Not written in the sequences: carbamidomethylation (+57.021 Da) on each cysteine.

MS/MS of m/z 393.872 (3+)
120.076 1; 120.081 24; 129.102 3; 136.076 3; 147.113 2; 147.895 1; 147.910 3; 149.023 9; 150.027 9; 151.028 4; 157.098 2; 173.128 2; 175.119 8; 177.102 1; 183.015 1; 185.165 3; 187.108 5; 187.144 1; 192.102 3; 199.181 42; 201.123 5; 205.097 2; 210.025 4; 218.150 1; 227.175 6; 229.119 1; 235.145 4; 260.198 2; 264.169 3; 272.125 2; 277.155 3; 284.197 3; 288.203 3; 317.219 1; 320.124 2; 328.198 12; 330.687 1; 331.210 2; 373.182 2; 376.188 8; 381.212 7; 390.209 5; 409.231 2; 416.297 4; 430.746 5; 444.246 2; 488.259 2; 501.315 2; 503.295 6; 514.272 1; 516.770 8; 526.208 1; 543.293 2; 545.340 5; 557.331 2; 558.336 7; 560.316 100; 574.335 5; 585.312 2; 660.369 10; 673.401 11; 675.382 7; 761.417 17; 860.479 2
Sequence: FGDVTDEKLR - 0.99
Modifications: none; Calculated monoisotopic mass: 1178.5932 Da; Matched intensity: 26%; Backbone bonds with an ion: 9 of 9; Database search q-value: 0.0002; Observed mass: 1178.594 Da
Peak annotations:
175.119	y1
288.203	y2
416.297	y3
545.340	y4
660.369	y5
330.687	y5(2+)
761.417	y6
381.212	y6(2+)
860.479	y7
430.746	y7(2+)
488.259	y8(2+)
516.770	y9(2+)
205.097	b2
320.124	b3
264.169	y4-18(2+)
177.102	a2
272.125	int. GDV
120.081	immonium F

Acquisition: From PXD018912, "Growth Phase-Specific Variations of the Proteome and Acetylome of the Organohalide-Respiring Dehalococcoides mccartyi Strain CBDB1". The sample analysed here came from Dehalococcoides mccartyi CBDB1. Conditions of this sample: strain: CBDB1; material: cells; medium: carbonate-buffered synthetic medium with acetate, hydrogen and 1,2,3-trichlorobenzene. Peptides were produced with trypsin as the protease.